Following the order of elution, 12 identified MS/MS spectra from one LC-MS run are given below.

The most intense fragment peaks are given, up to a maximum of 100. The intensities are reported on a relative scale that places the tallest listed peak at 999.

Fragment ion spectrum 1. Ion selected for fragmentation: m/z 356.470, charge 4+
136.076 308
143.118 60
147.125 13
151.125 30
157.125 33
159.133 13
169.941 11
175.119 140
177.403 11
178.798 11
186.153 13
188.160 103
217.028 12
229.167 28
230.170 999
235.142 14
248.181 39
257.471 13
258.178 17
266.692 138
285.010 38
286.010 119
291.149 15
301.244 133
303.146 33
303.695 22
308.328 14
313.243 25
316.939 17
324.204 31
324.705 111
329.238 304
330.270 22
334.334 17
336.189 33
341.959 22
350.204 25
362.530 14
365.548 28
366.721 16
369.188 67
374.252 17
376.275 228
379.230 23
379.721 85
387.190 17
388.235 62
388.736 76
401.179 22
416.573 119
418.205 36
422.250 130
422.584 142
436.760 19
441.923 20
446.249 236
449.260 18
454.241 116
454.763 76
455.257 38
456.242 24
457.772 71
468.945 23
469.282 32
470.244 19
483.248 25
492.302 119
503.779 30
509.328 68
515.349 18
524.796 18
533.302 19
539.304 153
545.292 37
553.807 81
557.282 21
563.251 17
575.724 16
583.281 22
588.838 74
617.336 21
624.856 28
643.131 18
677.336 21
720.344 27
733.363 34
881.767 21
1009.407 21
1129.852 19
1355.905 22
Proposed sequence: [TMT6plex]-VYRQDRK[TMT6plex]
ID confidence: 99%
Formula: C57[13C]8H109N17[15N]2O16; Protein match: Sarcoplasmic/endoplasmic reticulum calcium ATPase 2 (ATP2A2, P16615); Protein's organism: Homo sapiens
Interpreted peaks:
cleaved tag 230.170
imm. Y 136.076
b1 329.238
b5^2+ 446.249
y1 376.275
y6-NH3^2+ 539.304
y2^2+ 266.692
a1 301.244
b2 492.302
b3^2+ 324.705
y4-NH3^2+ 379.721
b4^2+ 388.736
y5-NH3^2+ 457.772
y4^2+ 388.235
y3^2+ 324.204
y6^3+ 365.548
y4-H2O^2+ 379.230
y2-NH3 515.349
y2-NH3^2+ 258.178

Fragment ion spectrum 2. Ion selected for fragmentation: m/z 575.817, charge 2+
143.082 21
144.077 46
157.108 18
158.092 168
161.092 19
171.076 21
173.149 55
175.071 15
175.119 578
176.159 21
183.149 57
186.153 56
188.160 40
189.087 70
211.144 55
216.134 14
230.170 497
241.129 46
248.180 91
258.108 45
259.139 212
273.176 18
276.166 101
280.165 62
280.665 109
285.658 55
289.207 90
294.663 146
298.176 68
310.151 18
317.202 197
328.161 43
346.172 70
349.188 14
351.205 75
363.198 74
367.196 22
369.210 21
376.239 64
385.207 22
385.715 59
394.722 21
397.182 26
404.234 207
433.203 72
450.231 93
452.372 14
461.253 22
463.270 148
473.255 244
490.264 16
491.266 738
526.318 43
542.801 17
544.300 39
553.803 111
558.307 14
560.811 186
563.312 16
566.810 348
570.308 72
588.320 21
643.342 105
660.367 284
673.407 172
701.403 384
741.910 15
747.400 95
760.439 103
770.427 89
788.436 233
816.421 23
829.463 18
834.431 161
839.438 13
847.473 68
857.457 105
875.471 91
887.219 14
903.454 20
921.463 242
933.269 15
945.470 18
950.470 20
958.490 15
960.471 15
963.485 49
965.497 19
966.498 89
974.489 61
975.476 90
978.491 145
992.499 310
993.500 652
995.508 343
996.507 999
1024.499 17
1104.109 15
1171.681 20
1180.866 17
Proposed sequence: [TMT6plex]-SSSPLSSTR
ID confidence: 99%
Formula: C44[13C]4H84N13[15N]O18; Protein match: Endonuclease domain-containing 1 protein (ENDOD1, O94919); Protein's organism: Homo sapiens
Interpreted peaks:
b3 491.266
y1 175.119
cleaved tag 230.170
b5 701.403
p-H2O^2+ 566.810
y6 660.367
b3-H2O 473.255
b6 788.436
y2-NH3 259.139
b2 404.234
b1 317.202
a5 673.407
y1-NH3 158.092
y8 834.431
a3 463.270
b7-H2O 857.457
y6-NH3 643.342
a6 760.439
y2 276.166
y7 747.400
y4 450.231
b7 875.471
a1 289.207
b6-H2O 770.427
y3 363.198
y4-NH3 433.203
b4-H2O 570.308
int ST 189.087
y3-NH3 346.172
int SPL 298.176
a7 847.473
a2 376.239
int SPL-H2O 280.165
int PL-CO 183.149
int PL 211.144
y8-H2O 816.421
int SSPL 385.207
int ST-H2O 171.076
b4 588.320
int ST-CO 161.092
y1-H2O 157.108
y5 563.312
int SS 175.071

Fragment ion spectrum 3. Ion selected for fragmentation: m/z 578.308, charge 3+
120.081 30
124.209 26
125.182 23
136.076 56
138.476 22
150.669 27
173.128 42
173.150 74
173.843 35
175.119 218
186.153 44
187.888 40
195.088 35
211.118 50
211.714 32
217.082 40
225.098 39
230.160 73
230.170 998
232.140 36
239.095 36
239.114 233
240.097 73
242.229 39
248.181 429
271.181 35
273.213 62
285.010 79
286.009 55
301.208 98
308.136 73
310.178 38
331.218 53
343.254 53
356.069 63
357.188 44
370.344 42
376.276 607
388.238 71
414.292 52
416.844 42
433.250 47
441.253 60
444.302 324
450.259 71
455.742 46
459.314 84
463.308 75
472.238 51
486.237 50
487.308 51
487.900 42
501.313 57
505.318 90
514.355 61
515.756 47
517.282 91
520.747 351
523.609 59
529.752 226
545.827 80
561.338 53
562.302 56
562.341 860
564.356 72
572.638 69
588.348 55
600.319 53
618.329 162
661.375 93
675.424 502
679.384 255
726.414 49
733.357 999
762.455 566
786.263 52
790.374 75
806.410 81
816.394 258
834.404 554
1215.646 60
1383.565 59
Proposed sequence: [TMT6plex]-ASETDTHSIGEK[TMT6plex]
ID confidence: 99%
Formula: C67[13C]8H123N17[15N]2O27; Protein match: BCL2/adenovirus E1B 19 kDa protein-interacting protein 3 (BNIP3, Q12983); Protein's organism: Homo sapiens
Interpreted peaks:
b5 733.357
cleaved tag 230.170
y3 562.341
y1 376.276
y5 762.455
b6 834.404
y4 675.424
b8-H2O^2+ 520.747
b6-H2O 816.394
int TH 239.114
b8^2+ 529.752
b4 618.329
b1 301.208
b3 517.282
y2 505.318
a6 806.410
y6^2+ 450.259
b2 388.238
p-NH3^3+ 572.638
a1 273.213
y6-H2O^2+ 441.253
b4-H2O 600.319
y2-H2O 487.308
int TH-CO 211.118
b7^2+ 486.237
int SE 217.082
int HS 225.098

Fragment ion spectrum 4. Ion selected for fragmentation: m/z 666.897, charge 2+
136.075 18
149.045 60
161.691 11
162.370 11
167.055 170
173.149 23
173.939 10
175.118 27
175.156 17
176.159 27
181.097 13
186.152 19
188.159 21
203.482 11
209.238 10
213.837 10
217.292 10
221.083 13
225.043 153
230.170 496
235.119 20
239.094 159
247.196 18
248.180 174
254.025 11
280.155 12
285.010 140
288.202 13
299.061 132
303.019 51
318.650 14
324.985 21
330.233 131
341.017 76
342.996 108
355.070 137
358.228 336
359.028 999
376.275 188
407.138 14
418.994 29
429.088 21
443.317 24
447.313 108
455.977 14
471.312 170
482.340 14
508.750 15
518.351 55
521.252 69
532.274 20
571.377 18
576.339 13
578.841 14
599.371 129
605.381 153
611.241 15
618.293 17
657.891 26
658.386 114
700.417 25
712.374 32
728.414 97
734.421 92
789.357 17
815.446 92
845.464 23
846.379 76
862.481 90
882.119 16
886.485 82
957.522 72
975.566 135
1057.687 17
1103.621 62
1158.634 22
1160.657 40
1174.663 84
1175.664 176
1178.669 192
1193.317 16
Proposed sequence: [TMT6plex]-QLQESAAK[TMT6plex]
ID confidence: 99%
Formula: C52[13C]8H103N13[15N]2O18; Protein match: HAUS augmin-like complex subunit 7 (HAUS7, Q99871); Protein's organism: Homo sapiens
Interpreted peaks:
cleaved tag 230.170
b1 358.228
y1 376.275
b2 471.312
y4 605.381
y7 975.566
a1 330.233
b3 599.371
p-NH3^2+ 658.386
y2 447.313
b4 728.414
y5 734.421
b5 815.446
y6 862.481
b6 886.485
b7 957.522
y3 518.351
p-H2O^2+ 657.891
a4 700.417
a2 443.317
y6-NH3 845.464
a3 571.377

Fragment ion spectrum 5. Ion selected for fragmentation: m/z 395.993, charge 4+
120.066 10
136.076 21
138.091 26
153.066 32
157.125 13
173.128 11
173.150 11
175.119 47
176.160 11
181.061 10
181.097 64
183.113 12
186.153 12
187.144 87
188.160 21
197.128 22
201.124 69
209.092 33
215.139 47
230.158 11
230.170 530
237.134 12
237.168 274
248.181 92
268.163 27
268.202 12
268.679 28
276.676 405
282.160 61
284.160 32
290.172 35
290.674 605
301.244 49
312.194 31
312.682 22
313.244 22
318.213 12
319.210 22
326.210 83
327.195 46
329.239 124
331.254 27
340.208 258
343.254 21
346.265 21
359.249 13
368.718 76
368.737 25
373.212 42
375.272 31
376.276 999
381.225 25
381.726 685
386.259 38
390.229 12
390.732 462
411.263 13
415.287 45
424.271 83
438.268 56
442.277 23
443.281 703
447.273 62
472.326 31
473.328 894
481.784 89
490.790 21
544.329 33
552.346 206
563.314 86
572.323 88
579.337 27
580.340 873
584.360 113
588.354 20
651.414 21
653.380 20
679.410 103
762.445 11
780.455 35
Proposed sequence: [TMT6plex]-VNHVTLSQPK[TMT6plex]
ID confidence: 99%
Formula: C65[13C]8H123N17[15N]2O19; Protein match: Beta-2-microglobulin (B2M, P61769); Protein's organism: Homo sapiens
Interpreted peaks:
y1 376.276
y2 473.328
b3 580.340
b2 443.281
b5-H2O^2+ 381.726
b3^2+ 290.674
cleaved tag 230.170
b5^2+ 390.732
y2^2+ 237.168
b4^2+ 340.208
a3 552.346
b1 329.239
y3-NH3 584.360
b4 679.410
b7-H2O^2+ 481.784
int TL-CO 187.144
b3-NH3 563.314
int VT 201.124
b6^2+ 447.273
b3-NH3^2+ 282.160
b6-H2O^2+ 438.268
a1 301.244
int TL 215.139
a2 415.287
b5 780.455
int TL-H2O 197.128
b7^2+ 490.790
a4 651.414
y1-NH3 359.249
int HV 237.134
int VT-H2O 183.113
b5-H2O 762.445
int VT-CO 173.128

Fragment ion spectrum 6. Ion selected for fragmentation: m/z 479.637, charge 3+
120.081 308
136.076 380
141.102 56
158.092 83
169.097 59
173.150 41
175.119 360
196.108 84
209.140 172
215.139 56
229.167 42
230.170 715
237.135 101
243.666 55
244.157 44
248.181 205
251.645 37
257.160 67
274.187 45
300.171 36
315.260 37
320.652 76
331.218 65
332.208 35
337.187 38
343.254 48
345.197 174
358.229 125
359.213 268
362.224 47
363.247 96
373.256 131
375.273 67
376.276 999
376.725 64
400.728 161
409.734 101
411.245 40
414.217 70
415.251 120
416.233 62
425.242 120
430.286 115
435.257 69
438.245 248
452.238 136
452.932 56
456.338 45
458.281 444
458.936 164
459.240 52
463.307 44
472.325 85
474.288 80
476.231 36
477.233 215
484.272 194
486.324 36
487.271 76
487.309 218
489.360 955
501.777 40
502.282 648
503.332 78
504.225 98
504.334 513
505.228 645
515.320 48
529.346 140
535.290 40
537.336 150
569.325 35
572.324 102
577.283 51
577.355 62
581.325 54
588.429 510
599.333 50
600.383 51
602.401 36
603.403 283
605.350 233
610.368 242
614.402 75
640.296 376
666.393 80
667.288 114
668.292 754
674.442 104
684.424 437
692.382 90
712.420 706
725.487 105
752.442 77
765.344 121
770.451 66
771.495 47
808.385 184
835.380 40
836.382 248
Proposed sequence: [TMT6plex]-QGSPIHVLK[TMT6plex]
ID confidence: 99%
Formula: C60[13C]8H115N15[15N]2O16; Protein match: Angio-associated migratory cell protein (AAMP, Q13685); Protein's organism: Homo sapiens
Interpreted peaks:
y1 376.276
y2 489.360
cleaved tag 230.170
b5 712.420
b3 502.282
y3 588.429
a5 684.424
b3-H2O 484.272
b1 358.229
b6^2+ 425.242
b2 415.251
y4 725.487
y4^2+ 363.247
a3 474.288
b6-H2O^2+ 416.233
b4-H2O 581.325
b4 599.333

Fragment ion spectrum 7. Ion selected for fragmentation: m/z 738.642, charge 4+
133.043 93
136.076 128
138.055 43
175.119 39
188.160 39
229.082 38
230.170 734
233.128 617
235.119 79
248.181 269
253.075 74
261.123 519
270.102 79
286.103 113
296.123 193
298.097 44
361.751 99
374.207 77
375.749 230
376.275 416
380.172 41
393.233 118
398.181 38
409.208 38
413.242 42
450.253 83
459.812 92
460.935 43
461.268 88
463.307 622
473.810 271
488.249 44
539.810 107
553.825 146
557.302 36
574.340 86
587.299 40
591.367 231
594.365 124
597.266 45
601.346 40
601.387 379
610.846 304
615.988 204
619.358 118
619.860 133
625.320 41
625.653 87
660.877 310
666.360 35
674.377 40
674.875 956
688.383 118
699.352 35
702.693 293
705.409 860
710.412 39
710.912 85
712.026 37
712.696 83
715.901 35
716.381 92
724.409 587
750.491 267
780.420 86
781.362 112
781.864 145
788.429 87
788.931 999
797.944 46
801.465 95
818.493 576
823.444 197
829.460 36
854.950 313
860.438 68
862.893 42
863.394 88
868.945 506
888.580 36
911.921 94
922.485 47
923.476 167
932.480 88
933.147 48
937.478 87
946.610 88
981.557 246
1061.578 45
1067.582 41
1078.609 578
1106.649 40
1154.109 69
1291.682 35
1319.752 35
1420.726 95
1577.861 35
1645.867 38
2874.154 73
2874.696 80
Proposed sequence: [TMT6plex]-YK[TMT6plex]PVC[Carbamidomethyl]NQVEC[Carbamidomethyl]HPYLNQSK[TMT6plex]
ID confidence: 99%
Formula: C122[13C]12H210N31[15N]3O36S2; Protein match: Aldo-keto reductase family 1 member C4 (AKR1C4, P17516); Protein's organism: Homo sapiens
Interpreted peaks:
b9^2+ 788.931
b7^2+ 674.875
y4 705.409
cleaved tag 230.170
y2 463.307
int PY-CO 233.128
b8^2+ 724.409
y7 1078.609
y5 818.493
int PY 261.123
b10^2+ 868.945
y1 376.275
b6^2+ 610.846
b4^2+ 473.810
b2 750.491
y6 981.557
y3 591.367
b2^2+ 375.749
b5^2+ 553.825
imm. Y 136.076
y4-NH3 688.383
b1 393.233
y7^2+ 539.810
y5-NH3 801.465
imm. C(cam) 133.043
b4 946.610
b11^3+ iso1 625.653
b11^2+ 937.478
y3-NH3 574.340
b9-NH3^2+ 780.420
int C[Carbamidomethyl]H-CO 270.102
int HP 235.119
int PYL 374.207
b10-NH3^2+ 860.438
y7-NH3 1061.578
int PYLN 488.249
int C[Carbamidomethyl]H 298.097
b11^3+ 625.320
b5 1106.649
int HPY 398.181
b13^3+ 712.026
b8-NH3^2+ 715.901
b7-NH3^2+ 666.360

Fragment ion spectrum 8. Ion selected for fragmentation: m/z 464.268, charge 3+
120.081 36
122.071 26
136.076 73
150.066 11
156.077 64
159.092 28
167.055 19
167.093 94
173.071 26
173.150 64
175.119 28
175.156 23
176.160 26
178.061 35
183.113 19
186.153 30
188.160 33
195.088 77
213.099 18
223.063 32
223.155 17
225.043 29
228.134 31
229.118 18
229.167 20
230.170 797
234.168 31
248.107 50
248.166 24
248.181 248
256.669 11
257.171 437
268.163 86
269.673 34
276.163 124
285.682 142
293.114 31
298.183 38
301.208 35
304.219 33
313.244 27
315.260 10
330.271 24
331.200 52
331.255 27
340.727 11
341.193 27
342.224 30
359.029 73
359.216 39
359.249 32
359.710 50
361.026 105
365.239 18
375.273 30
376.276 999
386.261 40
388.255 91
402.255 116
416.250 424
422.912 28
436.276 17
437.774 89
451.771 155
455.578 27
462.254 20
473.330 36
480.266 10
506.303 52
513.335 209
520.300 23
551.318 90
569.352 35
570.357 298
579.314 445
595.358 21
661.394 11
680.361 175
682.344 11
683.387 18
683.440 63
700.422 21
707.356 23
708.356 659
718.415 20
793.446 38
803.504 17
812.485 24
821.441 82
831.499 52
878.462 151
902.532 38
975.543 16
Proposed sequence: [TMT6plex]-WYELGHK[TMT6plex]
ID confidence: 99%
Formula: C61[13C]8H101N13[15N]2O15; Protein match: Aspartyl/asparaginyl beta-hydroxylase (ASPH, Q12797); Protein's organism: Homo sapiens
Interpreted peaks:
y1 376.276
cleaved tag 230.170
b3 708.356
b2 579.314
y2^2+ 257.171
b1 416.250
y3 570.357
y2 513.335
a3 680.361
b5 878.462
y3^2+ 285.682
int GH-CO 167.093
a1 388.255
a2 551.318
b4 821.441
int GH 195.088
imm. Y 136.076
y4 683.440
a4 793.446
y1-NH3 359.249
int YE 293.114
y4^2+ 342.224
imm. W 159.092
y5 812.485
y6 975.543

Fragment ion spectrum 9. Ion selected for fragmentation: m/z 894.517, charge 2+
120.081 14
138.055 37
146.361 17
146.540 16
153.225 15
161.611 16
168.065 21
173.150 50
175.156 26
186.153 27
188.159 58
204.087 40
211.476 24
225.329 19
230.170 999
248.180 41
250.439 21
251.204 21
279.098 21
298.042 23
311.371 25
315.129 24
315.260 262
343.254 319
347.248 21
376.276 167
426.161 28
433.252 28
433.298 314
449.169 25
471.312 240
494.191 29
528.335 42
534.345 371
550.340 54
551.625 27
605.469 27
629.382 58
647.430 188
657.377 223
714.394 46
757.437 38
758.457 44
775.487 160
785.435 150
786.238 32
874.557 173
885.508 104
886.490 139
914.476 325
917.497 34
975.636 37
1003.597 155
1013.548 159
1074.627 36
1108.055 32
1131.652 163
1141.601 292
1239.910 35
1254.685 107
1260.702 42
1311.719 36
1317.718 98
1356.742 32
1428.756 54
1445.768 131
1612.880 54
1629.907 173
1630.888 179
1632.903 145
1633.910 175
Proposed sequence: [TMT6plex]-LQGEGAEVQLTGK[TMT6plex]
ID confidence: 99%
Formula: C72[13C]8H136N18[15N]2O25; Protein match: Serine dehydratase-like (SDSL, Q96GA7); Protein's organism: Homo sapiens
Interpreted peaks:
cleaved tag 230.170
y3 534.345
b7 914.476
b1 343.254
y2 433.298
b9 1141.601
a1 315.260
b2 471.312
b4 657.377
y4 647.430
y6 874.557
y1 376.276
y9 1131.652
y5 775.487
b8 1013.548
y7 1003.597
b6 785.435
y12 1445.768
b10 1254.685
p-H2O^2+ 885.508
y11 1317.718
a4 629.382
y12-NH3 1428.756
b5 714.394
y5-NH3 758.457
y10 1260.702
b3 528.335
a6 757.437
y8 1074.627
int QGE 315.129

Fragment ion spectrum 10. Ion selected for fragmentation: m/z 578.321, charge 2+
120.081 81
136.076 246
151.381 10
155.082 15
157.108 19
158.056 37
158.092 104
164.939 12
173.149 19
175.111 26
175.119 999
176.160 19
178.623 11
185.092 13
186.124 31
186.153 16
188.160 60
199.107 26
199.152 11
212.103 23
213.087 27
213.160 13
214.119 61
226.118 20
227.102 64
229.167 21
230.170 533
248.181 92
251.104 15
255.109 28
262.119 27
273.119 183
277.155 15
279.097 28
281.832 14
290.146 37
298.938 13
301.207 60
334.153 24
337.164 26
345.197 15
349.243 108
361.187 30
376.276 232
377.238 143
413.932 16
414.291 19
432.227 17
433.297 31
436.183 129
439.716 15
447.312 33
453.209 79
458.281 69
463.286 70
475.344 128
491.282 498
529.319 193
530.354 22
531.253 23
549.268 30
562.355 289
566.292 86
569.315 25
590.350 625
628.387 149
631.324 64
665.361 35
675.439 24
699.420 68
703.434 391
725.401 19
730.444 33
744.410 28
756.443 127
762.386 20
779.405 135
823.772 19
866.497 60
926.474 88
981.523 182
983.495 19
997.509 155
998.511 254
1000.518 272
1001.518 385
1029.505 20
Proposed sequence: [TMT6plex]-FNVLYDR
ID confidence: 99%
Formula: C51[13C]4H83N12[15N]O14; Protein match: COP9 signalosome complex subunit 6 (COPS6, Q7L5N1); Protein's organism: Homo sapiens
Interpreted peaks:
y1 175.119
b3 590.350
cleaved tag 230.170
b2 491.282
b4 703.434
a3 562.355
imm. Y 136.076
y2-NH3 273.119
b6 981.523
b1 377.238
y6 779.405
y3-NH3 436.183
a1 349.243
y1-NH3 158.092
y4 566.292
imm. F 120.081
y3 453.209
a2 463.286
int NV 214.119
b5 866.497
y2 290.146
y5 665.361
int NV-CO 186.124
y4-NH3 549.268
int YD 279.097
p-H2O^2+ 569.315
a4 675.439
y1-H2O 157.108
int LY 277.155
int YD-CO 251.104
int VL 213.160

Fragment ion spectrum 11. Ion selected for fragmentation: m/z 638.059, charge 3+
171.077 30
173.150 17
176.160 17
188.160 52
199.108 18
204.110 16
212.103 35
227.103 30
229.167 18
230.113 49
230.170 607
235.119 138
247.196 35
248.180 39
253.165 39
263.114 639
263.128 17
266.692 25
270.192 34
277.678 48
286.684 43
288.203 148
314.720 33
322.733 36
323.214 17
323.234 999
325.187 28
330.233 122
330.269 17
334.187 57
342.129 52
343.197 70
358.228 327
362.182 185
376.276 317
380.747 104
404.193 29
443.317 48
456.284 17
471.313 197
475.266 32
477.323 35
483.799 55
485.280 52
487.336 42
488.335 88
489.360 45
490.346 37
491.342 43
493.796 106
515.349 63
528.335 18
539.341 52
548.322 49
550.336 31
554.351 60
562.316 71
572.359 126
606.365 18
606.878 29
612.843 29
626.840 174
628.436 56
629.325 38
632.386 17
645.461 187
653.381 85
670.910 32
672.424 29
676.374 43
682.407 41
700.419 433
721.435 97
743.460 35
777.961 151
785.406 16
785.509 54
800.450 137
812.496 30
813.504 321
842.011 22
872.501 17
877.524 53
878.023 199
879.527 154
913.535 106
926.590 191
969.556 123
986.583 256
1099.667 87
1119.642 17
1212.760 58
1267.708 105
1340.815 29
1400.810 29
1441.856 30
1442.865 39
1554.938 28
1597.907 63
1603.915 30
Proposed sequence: [TMT6plex]-QITQLLPEDLRK[TMT6plex]
ID confidence: 99%
Formula: C80[13C]8H152N20[15N]2O24; Protein match: 5'-deoxynucleotidase HDDC2 (HDDC2, Q7Z4H3); Protein's organism: Homo sapiens
Interpreted peaks:
y3^2+ 323.234
cleaved tag 230.170
b4 700.419
b1 358.228
b5 813.504
y1 376.276
y6 986.583
b2 471.313
b6 926.590
y3 645.461
b3 572.359
y6-NH3 969.556
a1 330.233
y6^2+ 493.796
b9 1267.708
y4^2+ 380.747
y10^2+ 721.435
y7 1099.667
int ITQ 343.197
y2-NH3 515.349
b3-H2O 554.351
y8 1212.760
y3-NH3 628.436
a5 785.509
int PED 342.129
y6-NH3^2+ 485.280
int TQ 230.113
a2 443.317
b4-H2O 682.407
y10 iso1 1442.865
int TQ-H2O 212.103
y4-NH3 743.460
int LR 270.192
y3-NH3^2+ 314.720
y9^2+ 670.910
y7^2+ 550.336
int PE 227.103
y10 1441.856
a4 672.424
y8^2+ 606.878
y9 1340.815
int ITQ-H2O 325.187
y11 1554.938
y2^2+ 266.692
int PE-CO 199.108
int ITQL 456.284
p-NH3^3+ 632.386
y5-NH3 872.501

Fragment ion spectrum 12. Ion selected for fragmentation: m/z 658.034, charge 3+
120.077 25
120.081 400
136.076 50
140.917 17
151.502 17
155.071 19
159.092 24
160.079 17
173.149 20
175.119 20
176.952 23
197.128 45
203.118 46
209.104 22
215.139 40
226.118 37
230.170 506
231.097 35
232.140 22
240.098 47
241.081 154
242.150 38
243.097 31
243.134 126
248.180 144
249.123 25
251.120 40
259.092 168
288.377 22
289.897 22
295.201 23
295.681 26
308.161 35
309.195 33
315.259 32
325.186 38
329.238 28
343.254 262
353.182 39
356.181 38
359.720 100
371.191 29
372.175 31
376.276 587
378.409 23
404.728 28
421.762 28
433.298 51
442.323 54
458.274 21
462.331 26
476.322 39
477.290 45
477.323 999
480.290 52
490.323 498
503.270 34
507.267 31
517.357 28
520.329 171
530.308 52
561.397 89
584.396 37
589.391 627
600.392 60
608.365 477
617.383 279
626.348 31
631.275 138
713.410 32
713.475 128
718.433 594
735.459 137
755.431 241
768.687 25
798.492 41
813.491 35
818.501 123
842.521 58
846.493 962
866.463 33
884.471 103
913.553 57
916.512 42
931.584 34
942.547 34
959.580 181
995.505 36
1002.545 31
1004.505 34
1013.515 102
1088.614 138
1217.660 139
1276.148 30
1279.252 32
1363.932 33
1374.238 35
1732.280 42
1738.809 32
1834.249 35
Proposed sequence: [TMT6plex]-LFVEQLEEFMTK[TMT6plex]
ID confidence: 99%
Formula: C86[13C]8H148N16[15N]2O25S; Protein match: Conserved oligomeric Golgi complex subunit 3 (COG3, Q96JB2); Protein's organism: Homo sapiens
Interpreted peaks:
y2 477.323
b5 846.493
b3 589.391
b4 718.433
y1 376.276
cleaved tag 230.170
b2 490.323
y3 608.365
imm. F 120.081
b1 343.254
y4 755.431
b6 959.580
int EE 259.092
int EE-H2O 241.081
b8 1217.660
b7 1088.614
int LE 243.134
a5 818.501
y5 884.471
y6 1013.515
a3 561.397
int LE-CO 215.139
int EQL-H2O 353.182
int QL 242.150
y6-H2O 995.505
int EE-CO 231.097
a6 931.584
b6-NH3 942.547
y5-H2O 866.463
a1 315.259
int LEE 372.175
y6^2+ 507.267
int EQL 371.191
a2 462.331
y3-H2O^2+ 295.681

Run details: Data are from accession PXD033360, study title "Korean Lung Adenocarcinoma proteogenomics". The analysed material came from Homo sapiens. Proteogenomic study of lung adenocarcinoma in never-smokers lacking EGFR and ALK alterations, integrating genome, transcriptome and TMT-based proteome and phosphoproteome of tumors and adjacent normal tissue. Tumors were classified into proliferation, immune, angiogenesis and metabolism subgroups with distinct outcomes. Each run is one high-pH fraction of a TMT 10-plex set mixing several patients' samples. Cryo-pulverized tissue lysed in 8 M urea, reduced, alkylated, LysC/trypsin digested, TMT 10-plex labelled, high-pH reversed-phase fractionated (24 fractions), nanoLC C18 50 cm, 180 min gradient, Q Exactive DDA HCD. Recorded for this sample: material: lung tissue; clinical group: never-smoker lung adenocarcinoma without EGFR or ALK alteration; extract: tryptic peptides, high-pH reversed-phase fraction, global proteome; fraction: 10. The proteins had been digested by trypsin. The instrument was Q Exactive, and the fragmentation method was HCD.